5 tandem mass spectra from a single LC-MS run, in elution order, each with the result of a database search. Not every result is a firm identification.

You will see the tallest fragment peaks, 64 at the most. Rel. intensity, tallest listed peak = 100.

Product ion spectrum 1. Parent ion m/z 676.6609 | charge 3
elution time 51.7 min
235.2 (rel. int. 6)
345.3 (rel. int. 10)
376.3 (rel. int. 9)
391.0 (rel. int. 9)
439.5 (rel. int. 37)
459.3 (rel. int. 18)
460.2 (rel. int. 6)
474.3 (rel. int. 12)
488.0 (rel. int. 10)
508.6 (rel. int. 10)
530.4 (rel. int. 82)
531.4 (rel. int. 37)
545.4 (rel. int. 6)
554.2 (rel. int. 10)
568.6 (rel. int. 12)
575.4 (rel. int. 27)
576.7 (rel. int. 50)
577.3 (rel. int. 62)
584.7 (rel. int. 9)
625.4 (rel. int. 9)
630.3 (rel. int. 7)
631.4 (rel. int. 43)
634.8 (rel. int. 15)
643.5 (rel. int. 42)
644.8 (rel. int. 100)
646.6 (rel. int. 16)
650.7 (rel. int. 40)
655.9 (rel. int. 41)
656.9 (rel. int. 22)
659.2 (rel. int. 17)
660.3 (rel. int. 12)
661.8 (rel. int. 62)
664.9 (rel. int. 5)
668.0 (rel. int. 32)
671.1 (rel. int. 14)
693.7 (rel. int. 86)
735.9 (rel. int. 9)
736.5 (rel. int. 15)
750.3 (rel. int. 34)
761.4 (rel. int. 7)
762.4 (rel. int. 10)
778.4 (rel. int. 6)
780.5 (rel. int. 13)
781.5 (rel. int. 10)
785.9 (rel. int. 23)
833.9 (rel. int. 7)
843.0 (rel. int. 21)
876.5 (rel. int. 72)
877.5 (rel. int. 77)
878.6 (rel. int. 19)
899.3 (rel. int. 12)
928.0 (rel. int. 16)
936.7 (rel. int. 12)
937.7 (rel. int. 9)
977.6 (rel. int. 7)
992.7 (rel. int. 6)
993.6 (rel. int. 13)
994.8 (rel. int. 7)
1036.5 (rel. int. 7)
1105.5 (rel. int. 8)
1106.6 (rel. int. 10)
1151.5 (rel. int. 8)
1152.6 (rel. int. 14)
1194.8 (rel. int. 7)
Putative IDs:
1. (+229.16)-DETVSDC(+57.02)S(+27.99)PHIANIGR, 0.90
PTMs: a TMT 6/10/11-plex tag on the N-terminus, carbamidomethylation on C7 and formylation on S8 | Share of listed intensity explained: 50% | Residues whose order the peaks leave open: D1-E2, V4-S5, N13-I14, G15-R16
Fragment ions:
235.2 (rel. int. 6) ?
345.3 (rel. int. 10) y3 or b1
376.3 (rel. int. 9) ?
391.0 (rel. int. 9) y7(2+)
439.5 (rel. int. 37) y8(2+)
459.3 (rel. int. 18) y4
460.2 (rel. int. 6) y4 isotope
474.3 (rel. int. 12) b2
488.0 (rel. int. 10) y9-18(2+)
508.6 (rel. int. 10) ?
530.4 (rel. int. 82) y5
531.4 (rel. int. 37) y5 isotope
545.4 (rel. int. 6) ?
554.2 (rel. int. 10) ?
568.6 (rel. int. 12) ?
575.4 (rel. int. 27) b3
576.7 (rel. int. 50) y10(2+) or b8(2+)
577.3 (rel. int. 62) ?
584.7 (rel. int. 9) ?
625.4 (rel. int. 9) ?
630.3 (rel. int. 7) ?
631.4 (rel. int. 43) ?
634.8 (rel. int. 15) ?
643.5 (rel. int. 42) y6
644.8 (rel. int. 100) ?
646.6 (rel. int. 16) ?
650.7 (rel. int. 40) ?
655.9 (rel. int. 41) ?
656.9 (rel. int. 22) ?
659.2 (rel. int. 17) ?
660.3 (rel. int. 12) ?
661.8 (rel. int. 62) ?
664.9 (rel. int. 5) ?
668.0 (rel. int. 32) ?
671.1 (rel. int. 14) precursor-18(3+)
693.7 (rel. int. 86) b10(2+)
735.9 (rel. int. 9) ?
736.5 (rel. int. 15) ?
750.3 (rel. int. 34) b11(2+)
761.4 (rel. int. 7) b5
762.4 (rel. int. 10) y7-18
778.4 (rel. int. 6) ?
780.5 (rel. int. 13) y7
781.5 (rel. int. 10) ?
785.9 (rel. int. 23) ?
833.9 (rel. int. 7) ?
843.0 (rel. int. 21) ?
876.5 (rel. int. 72) b6
877.5 (rel. int. 77) y8
878.6 (rel. int. 19) y8 isotope
899.3 (rel. int. 12) b14(2+)
928.0 (rel. int. 16) ?
936.7 (rel. int. 12) ?
937.7 (rel. int. 9) ?
977.6 (rel. int. 7) ?
992.7 (rel. int. 6) y9
993.6 (rel. int. 13) ?
994.8 (rel. int. 7) ?
1036.5 (rel. int. 7) b7
1105.5 (rel. int. 8) ?
1106.6 (rel. int. 10) ?
1151.5 (rel. int. 8) b8
1152.6 (rel. int. 14) y10
1194.8 (rel. int. 7) ?

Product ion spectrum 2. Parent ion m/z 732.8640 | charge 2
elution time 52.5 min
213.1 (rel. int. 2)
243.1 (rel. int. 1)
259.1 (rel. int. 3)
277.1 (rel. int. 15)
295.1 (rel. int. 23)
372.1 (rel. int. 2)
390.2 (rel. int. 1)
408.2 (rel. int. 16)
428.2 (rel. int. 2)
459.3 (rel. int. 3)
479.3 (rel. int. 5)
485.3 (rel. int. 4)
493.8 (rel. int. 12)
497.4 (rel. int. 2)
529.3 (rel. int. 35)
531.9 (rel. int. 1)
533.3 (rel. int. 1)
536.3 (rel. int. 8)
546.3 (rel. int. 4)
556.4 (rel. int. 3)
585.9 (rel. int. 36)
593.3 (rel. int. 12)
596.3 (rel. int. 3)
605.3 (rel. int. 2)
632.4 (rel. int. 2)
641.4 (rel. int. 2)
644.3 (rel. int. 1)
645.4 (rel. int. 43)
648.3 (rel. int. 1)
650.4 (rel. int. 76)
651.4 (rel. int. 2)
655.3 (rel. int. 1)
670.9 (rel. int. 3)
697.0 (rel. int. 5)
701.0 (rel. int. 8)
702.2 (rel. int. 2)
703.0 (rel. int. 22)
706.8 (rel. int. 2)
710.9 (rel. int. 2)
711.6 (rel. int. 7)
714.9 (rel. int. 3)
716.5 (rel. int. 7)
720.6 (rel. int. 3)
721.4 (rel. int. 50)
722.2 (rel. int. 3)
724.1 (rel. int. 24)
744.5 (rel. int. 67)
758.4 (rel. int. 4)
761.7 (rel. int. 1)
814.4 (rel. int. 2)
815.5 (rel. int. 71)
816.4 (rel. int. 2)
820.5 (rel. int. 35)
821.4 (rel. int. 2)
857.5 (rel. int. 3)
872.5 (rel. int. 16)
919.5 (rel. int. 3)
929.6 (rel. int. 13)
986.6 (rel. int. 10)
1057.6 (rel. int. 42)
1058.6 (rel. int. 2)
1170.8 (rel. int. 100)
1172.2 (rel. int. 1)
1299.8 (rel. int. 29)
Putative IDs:
1. (+229.16)-NDSVVAGGGAIEM(+15.99), 0.99
PTMs: a TMT 6/10/11-plex tag on the N-terminus and oxidation on M13 | Share of listed intensity explained: 83% | Residues whose order the peaks leave open: N1-D2
Fragment ions:
213.1 (rel. int. 2) ?
243.1 (rel. int. 1) ?
259.1 (rel. int. 3) ?
277.1 (rel. int. 15) y2-18
295.1 (rel. int. 23) y2
372.1 (rel. int. 2) ?
390.2 (rel. int. 1) ?
408.2 (rel. int. 16) y3
428.2 (rel. int. 2) ?
459.3 (rel. int. 3) b2
479.3 (rel. int. 5) y4
485.3 (rel. int. 4) ?
493.8 (rel. int. 12) ?
497.4 (rel. int. 2) ?
529.3 (rel. int. 35) b3-17
531.9 (rel. int. 1) ?
533.3 (rel. int. 1) ?
536.3 (rel. int. 8) y5
546.3 (rel. int. 4) b3
556.4 (rel. int. 3) ?
585.9 (rel. int. 36) ?
593.3 (rel. int. 12) y6
596.3 (rel. int. 3) ?
605.3 (rel. int. 2) ?
632.4 (rel. int. 2) y7-18
641.4 (rel. int. 2) ?
644.3 (rel. int. 1) ?
645.4 (rel. int. 43) b4
648.3 (rel. int. 1) ?
650.4 (rel. int. 76) y7
651.4 (rel. int. 2) y7 isotope
655.3 (rel. int. 1) ?
670.9 (rel. int. 3) ?
697.0 (rel. int. 5) ?
701.0 (rel. int. 8) ?
702.2 (rel. int. 2) ?
703.0 (rel. int. 22) ?
706.8 (rel. int. 2) ?
710.9 (rel. int. 2) ?
711.6 (rel. int. 7) ?
714.9 (rel. int. 3) ?
716.5 (rel. int. 7) a5
720.6 (rel. int. 3) ?
721.4 (rel. int. 50) y8
722.2 (rel. int. 3) y8 isotope
724.1 (rel. int. 24) precursor-18(2+)
744.5 (rel. int. 67) b5
758.4 (rel. int. 4) ?
761.7 (rel. int. 1) ?
814.4 (rel. int. 2) ?
815.5 (rel. int. 71) b6
816.4 (rel. int. 2) b6 isotope
820.5 (rel. int. 35) y9
821.4 (rel. int. 2) y9 isotope
857.5 (rel. int. 3) ?
872.5 (rel. int. 16) b7
919.5 (rel. int. 3) y10
929.6 (rel. int. 13) b8
986.6 (rel. int. 10) b9
1057.6 (rel. int. 42) b10
1058.6 (rel. int. 2) b10 isotope
1170.8 (rel. int. 100) b11
1172.2 (rel. int. 1) ?
1299.8 (rel. int. 29) b12

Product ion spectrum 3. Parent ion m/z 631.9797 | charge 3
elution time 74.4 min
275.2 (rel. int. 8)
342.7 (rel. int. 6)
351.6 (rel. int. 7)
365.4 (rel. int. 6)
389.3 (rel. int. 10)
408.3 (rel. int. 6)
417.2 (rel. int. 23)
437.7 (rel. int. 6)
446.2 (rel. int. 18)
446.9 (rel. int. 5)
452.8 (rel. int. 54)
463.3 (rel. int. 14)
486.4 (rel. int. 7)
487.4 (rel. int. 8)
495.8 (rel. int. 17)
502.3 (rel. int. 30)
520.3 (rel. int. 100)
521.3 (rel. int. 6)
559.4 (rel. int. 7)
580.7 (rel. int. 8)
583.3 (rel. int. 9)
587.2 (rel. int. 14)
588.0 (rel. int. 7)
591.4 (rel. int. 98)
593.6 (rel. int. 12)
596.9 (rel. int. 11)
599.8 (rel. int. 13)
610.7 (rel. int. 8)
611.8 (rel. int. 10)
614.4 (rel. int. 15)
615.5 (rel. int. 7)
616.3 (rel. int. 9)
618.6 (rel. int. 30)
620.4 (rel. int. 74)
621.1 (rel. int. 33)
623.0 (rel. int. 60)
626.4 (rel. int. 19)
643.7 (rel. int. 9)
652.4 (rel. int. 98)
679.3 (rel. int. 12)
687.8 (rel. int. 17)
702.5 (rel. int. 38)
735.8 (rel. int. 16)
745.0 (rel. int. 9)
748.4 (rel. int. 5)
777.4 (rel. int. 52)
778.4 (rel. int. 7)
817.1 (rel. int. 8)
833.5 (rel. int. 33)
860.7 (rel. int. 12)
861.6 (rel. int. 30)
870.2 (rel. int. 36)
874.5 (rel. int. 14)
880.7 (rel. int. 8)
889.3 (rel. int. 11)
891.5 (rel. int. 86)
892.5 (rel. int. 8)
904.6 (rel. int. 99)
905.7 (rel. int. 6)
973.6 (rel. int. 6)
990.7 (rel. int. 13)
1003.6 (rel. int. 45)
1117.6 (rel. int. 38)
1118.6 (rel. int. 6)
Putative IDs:
1. (+229.16)-QQTDMAVNWAGGLHH, 0.99
PTMs: a TMT 6/10/11-plex tag on the N-terminus | Share of listed intensity explained: 63% | Residues whose order the peaks leave open: Q1-Q2, T3-D4, L13-H14
Fragment ions:
275.2 (rel. int. 8) y2-18
342.7 (rel. int. 6) ?
351.6 (rel. int. 7) ?
365.4 (rel. int. 6) ?
389.3 (rel. int. 10) y7(2+)
408.3 (rel. int. 6) ?
417.2 (rel. int. 23) ?
437.7 (rel. int. 6) ?
446.2 (rel. int. 18) y8(2+)
446.9 (rel. int. 5) ?
452.8 (rel. int. 54) ?
463.3 (rel. int. 14) y4
486.4 (rel. int. 7) b2
487.4 (rel. int. 8) ?
495.8 (rel. int. 17) y9(2+)
502.3 (rel. int. 30) b7(2+) or y5-18
520.3 (rel. int. 100) y5
521.3 (rel. int. 6) y5 isotope
559.4 (rel. int. 7) ?
580.7 (rel. int. 8) ?
583.3 (rel. int. 9) ?
587.2 (rel. int. 14) ?
588.0 (rel. int. 7) ?
591.4 (rel. int. 98) y6
593.6 (rel. int. 12) ?
596.9 (rel. int. 11) y11(2+)
599.8 (rel. int. 13) ?
610.7 (rel. int. 8) ?
611.8 (rel. int. 10) ?
614.4 (rel. int. 15) ?
615.5 (rel. int. 7) ?
616.3 (rel. int. 9) ?
618.6 (rel. int. 30) ?
620.4 (rel. int. 74) ?
621.1 (rel. int. 33) ?
623.0 (rel. int. 60) ?
626.4 (rel. int. 19) precursor-18(3+)
643.7 (rel. int. 9) b9-18(2+)
652.4 (rel. int. 98) b9(2+)
679.3 (rel. int. 12) ?
687.8 (rel. int. 17) b10(2+)
702.5 (rel. int. 38) b4
735.8 (rel. int. 16) ?
745.0 (rel. int. 9) b12(2+)
748.4 (rel. int. 5) ?
777.4 (rel. int. 52) y7
778.4 (rel. int. 7) y7 isotope
817.1 (rel. int. 8) ?
833.5 (rel. int. 33) b5
860.7 (rel. int. 12) ?
861.6 (rel. int. 30) ?
870.2 (rel. int. 36) b14(2+)
874.5 (rel. int. 14) y8-17
880.7 (rel. int. 8) ?
889.3 (rel. int. 11) ?
891.5 (rel. int. 86) y8
892.5 (rel. int. 8) y8 isotope
904.6 (rel. int. 99) b6
905.7 (rel. int. 6) b6 isotope
973.6 (rel. int. 6) y9-17
990.7 (rel. int. 13) ?
1003.6 (rel. int. 45) b7
1117.6 (rel. int. 38) b8
1118.6 (rel. int. 6) b8 isotope

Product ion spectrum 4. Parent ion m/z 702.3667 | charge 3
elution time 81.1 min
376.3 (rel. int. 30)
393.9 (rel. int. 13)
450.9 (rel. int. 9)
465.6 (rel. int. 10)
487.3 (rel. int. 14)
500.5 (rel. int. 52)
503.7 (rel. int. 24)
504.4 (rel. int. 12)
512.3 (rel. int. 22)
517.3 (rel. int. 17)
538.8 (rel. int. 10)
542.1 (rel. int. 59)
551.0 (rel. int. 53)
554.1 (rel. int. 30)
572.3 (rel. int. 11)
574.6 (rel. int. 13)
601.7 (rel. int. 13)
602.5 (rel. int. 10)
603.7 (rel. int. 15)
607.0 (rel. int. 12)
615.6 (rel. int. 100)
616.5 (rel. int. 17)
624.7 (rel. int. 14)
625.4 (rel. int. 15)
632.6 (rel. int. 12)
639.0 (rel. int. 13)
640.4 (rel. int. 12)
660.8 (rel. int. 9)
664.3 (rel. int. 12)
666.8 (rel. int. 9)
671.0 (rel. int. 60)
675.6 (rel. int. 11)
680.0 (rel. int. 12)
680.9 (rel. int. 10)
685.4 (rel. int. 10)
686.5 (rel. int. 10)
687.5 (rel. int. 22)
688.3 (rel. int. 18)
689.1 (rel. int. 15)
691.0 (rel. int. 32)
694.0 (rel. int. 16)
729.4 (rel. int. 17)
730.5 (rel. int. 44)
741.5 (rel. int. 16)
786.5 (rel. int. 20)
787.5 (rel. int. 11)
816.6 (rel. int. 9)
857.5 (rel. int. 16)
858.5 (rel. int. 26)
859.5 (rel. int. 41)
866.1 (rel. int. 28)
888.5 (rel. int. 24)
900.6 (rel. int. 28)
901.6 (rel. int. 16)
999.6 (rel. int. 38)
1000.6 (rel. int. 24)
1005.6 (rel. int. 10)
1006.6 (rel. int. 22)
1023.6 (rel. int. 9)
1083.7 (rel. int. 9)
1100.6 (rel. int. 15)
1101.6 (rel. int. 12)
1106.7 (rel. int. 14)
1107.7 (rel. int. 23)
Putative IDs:
1. (+229.16)-AAAEDVNVTFED(-18.01)QQK(+229.16), 0.80
2. (+229.16)-AAAEDVNVTFE(-18.01)DQQK(+229.16), 0.05
These differ only in where the modification sits.
Fragment ions for the first candidate:
376.3 (rel. int. 30) y1
393.9 (rel. int. 13) ?
450.9 (rel. int. 9) b7(2+)
465.6 (rel. int. 10) ?
487.3 (rel. int. 14) ?
500.5 (rel. int. 52) b8(2+)
503.7 (rel. int. 24) ?
504.4 (rel. int. 12) y2
512.3 (rel. int. 22) ?
517.3 (rel. int. 17) ?
538.8 (rel. int. 10) ?
542.1 (rel. int. 59) b9-18(2+)
551.0 (rel. int. 53) b9(2+)
554.1 (rel. int. 30) y7(2+)
572.3 (rel. int. 11) ?
574.6 (rel. int. 13) ?
601.7 (rel. int. 13) ?
602.5 (rel. int. 10) ?
603.7 (rel. int. 15) y8(2+)
607.0 (rel. int. 12) ?
615.6 (rel. int. 100) b10-18(2+)
616.5 (rel. int. 17) ?
624.7 (rel. int. 14) ?
625.4 (rel. int. 15) ?
632.6 (rel. int. 12) y3
639.0 (rel. int. 13) ?
640.4 (rel. int. 12) ?
660.8 (rel. int. 9) ?
664.3 (rel. int. 12) ?
666.8 (rel. int. 9) ?
671.0 (rel. int. 60) ?
675.6 (rel. int. 11) ?
680.0 (rel. int. 12) ?
680.9 (rel. int. 10) ?
685.4 (rel. int. 10) ?
686.5 (rel. int. 10) ?
687.5 (rel. int. 22) b5
688.3 (rel. int. 18) ?
689.1 (rel. int. 15) ?
691.0 (rel. int. 32) ?
694.0 (rel. int. 16) ?
729.4 (rel. int. 17) ?
730.5 (rel. int. 44) ?
741.5 (rel. int. 16) ?
786.5 (rel. int. 20) b6
787.5 (rel. int. 11) b6 isotope
816.6 (rel. int. 9) ?
857.5 (rel. int. 16) ?
858.5 (rel. int. 26) y5
859.5 (rel. int. 41) ?
866.1 (rel. int. 28) ?
888.5 (rel. int. 24) ?
900.6 (rel. int. 28) b7
901.6 (rel. int. 16) b7 isotope
999.6 (rel. int. 38) b8
1000.6 (rel. int. 24) b8 isotope
1005.6 (rel. int. 10) y6
1006.6 (rel. int. 22) ?
1023.6 (rel. int. 9) ?
1083.7 (rel. int. 9) ?
1100.6 (rel. int. 15) b9
1101.6 (rel. int. 12) b9 isotope
1106.7 (rel. int. 14) y7
1107.7 (rel. int. 23) ?

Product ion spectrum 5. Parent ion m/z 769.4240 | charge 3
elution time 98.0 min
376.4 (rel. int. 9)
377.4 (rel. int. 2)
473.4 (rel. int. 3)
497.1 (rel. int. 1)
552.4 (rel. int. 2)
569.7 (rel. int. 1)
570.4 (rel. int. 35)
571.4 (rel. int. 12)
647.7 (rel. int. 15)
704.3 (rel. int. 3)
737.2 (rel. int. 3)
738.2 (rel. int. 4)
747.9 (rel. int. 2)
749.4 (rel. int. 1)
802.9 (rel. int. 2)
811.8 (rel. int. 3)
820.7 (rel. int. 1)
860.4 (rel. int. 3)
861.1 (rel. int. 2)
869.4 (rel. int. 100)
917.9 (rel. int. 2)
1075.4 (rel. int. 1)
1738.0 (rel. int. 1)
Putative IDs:
1. (+229.16)-SRPPVPEWDISQDPPK(+229.16), 0.99
PTMs: a TMT 6/10/11-plex tag on the N-terminus and a TMT 6/10/11-plex tag on K16 | Share of listed intensity explained: 79% | Residues whose order the peaks leave open: S1-D9, S11-P15
Fragment ions:
376.4 (rel. int. 9) y1
377.4 (rel. int. 2) y1 isotope
473.4 (rel. int. 3) ?
497.1 (rel. int. 1) ?
552.4 (rel. int. 2) ?
569.7 (rel. int. 1) ?
570.4 (rel. int. 35) y3 or b3
571.4 (rel. int. 12) ?
647.7 (rel. int. 15) b9(2+)
704.3 (rel. int. 3) b10(2+)
737.2 (rel. int. 3) ?
738.2 (rel. int. 4) ?
747.9 (rel. int. 2) ?
749.4 (rel. int. 1) ?
802.9 (rel. int. 2) ?
811.8 (rel. int. 3) ?
820.7 (rel. int. 1) ?
860.4 (rel. int. 3) ?
861.1 (rel. int. 2) ?
869.4 (rel. int. 100) y13(2+) or b13(2+)
917.9 (rel. int. 2) ?
1075.4 (rel. int. 1) ?
1738.0 (rel. int. 1) ?

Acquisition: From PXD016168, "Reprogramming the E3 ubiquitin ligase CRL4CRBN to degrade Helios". Sample species: Homo sapiens. The protease here was trypsin. Data were collected with CID fragmentation on Orbitrap Fusion Lumos. MS2 resolution: low (0.5 m/z tolerance).